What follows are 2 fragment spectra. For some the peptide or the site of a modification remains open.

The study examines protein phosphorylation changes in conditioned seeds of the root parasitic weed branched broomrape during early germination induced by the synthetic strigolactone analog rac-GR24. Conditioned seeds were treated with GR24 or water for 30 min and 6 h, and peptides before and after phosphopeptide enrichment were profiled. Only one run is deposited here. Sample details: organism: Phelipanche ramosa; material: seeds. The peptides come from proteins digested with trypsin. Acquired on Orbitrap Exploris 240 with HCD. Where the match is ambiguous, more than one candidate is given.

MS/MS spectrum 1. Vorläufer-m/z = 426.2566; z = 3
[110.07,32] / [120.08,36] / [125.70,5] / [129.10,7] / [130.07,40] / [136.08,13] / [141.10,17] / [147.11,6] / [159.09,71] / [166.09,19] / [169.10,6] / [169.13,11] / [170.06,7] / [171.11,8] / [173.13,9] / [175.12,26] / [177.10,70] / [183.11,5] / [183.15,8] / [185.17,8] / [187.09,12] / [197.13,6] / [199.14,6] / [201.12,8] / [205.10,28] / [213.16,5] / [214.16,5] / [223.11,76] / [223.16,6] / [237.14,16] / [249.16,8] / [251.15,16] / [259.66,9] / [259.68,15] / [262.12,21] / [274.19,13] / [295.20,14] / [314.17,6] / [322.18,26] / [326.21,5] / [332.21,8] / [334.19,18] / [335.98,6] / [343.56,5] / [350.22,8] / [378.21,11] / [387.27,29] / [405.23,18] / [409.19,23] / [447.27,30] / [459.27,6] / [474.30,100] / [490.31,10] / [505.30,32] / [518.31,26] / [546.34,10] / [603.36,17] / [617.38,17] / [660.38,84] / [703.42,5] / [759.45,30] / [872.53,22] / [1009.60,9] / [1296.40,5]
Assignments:
- 175.12: y1
- 274.19: y2
- 387.27: y3
- 474.30: y4
- 660.38: y5
- 759.45: y6
- 872.53: y7
- 1009.60: y8
- 505.30: y8²⁺
- 603.36: y10²⁺
- 169.10: b2
- 405.23: b4
- 518.31: b5
- 259.66: b5²⁺
- 617.38: b6
- 322.18: y5-NH3²⁺
- 141.10: a2
- 490.31: a5
- 169.13: int PV-CO
- 173.13: int SL-CO
- 183.11: int SL-H2O
- 185.17: int LV-CO
- 197.13: int PV
- 201.12: int SL
- 213.16: int LV
- 223.16: int HL-CO
- 237.14: int VH
- 251.15: int HL
- 334.19: int PVH
- 350.22: int VHL
- 447.27: int PVHL
- 546.34: int PVHLV
- 110.07: H immonium
- 159.09: W immonium
Likeliest peptide: APVHLVWSLVR
Certainty: long shot
Competing matches: APVHIVWSLVR - long shot; APVHLVWSIVR - long shot
The sequence fits with Ile and with Leu.
Measured neutral mass: 1275.748 Da

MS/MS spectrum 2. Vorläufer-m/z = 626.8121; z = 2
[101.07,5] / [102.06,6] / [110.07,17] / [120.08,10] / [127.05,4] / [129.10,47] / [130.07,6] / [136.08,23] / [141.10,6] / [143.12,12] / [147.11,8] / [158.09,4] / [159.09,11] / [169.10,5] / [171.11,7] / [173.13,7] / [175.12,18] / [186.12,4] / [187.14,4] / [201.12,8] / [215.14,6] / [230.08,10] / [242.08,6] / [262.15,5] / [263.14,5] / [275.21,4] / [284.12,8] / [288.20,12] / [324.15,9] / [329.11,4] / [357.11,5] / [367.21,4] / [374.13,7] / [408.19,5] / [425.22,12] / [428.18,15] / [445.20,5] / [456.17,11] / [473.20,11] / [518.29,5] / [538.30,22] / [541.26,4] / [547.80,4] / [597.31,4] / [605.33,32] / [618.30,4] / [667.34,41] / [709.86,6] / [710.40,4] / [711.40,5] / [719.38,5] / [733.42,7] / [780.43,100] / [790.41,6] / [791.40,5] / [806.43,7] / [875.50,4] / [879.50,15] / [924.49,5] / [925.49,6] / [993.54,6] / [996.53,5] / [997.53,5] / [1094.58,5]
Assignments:
- 175.12: y1
- 262.15: y2
- 425.22: y3
- 538.30: y4
- 667.34: y5
- 780.43: y6
- 879.50: y7
- 993.54: y8
- 374.13: b4
- 473.20: b5
- 158.09: y1-NH3
- 408.19: y3-NH3
- 127.05: b2-H2O
- 242.08: b3-H2O
- 357.11: b4-NH3
- 456.17: b5-NH3
- 445.20: a5
- 618.30: precursor-NH3²⁺
- 230.08: int DN
- 102.06: E immonium
- 136.08: Y immonium
Likeliest peptide: GSDNVIEIYSR
Certainty: likely
Competing matches: GSDNIVEIYSR - long shot
These differ by one swap of neighbours.
Measured neutral mass: 1251.610 Da